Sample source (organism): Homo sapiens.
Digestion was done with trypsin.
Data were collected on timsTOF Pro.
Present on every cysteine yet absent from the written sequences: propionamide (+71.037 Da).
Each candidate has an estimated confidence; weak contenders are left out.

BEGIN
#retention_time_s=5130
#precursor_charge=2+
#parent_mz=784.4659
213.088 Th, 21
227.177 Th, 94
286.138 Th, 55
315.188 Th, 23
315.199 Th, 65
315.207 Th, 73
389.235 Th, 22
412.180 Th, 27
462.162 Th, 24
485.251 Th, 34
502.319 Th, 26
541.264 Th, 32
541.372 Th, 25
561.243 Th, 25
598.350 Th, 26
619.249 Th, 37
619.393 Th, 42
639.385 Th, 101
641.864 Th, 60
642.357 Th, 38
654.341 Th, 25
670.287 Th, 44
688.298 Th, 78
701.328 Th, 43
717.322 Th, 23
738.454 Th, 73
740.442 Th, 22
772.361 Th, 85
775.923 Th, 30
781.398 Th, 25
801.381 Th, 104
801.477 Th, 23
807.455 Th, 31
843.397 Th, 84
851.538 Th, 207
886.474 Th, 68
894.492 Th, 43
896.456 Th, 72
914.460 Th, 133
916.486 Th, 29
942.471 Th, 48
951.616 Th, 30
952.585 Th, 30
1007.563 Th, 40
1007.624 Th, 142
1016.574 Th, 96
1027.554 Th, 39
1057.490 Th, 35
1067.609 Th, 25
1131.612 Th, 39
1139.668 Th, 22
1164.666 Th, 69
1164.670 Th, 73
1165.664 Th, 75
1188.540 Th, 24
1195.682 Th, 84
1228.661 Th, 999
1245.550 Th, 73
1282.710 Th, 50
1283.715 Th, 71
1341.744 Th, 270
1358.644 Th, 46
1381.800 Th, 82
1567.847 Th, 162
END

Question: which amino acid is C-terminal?
Lysine [K].

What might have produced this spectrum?
ILLPDTNLM(+15.99)LLPAK - 99%

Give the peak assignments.
b(2)	227.177
y(3)	315.199
int. PDTNL	541.264
y(5)	541.372
int. PDTNLM(+15.99)	688.298
y(7)	801.477
y(8)-64	851.538
y(9)-64	952.585
y(9)	1016.574
b(9)	1027.554
y(10)-64	1067.609
y(10)	1131.612
y(11)-64	1164.666
y(11)-64+i	1165.664
y(11)	1228.661
y(12)	1341.744

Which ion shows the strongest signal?
m/z 1228.661 = y(11); the last 11 residues (PDTNLMLLPAK), charge 1+.

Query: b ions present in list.
b2 and b9.

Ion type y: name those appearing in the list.
y3, y5, y7, y9, y10, y11 and y12.

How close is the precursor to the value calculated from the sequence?
A theoretical m/z of 784.4600 puts the error at +7.5 ppm.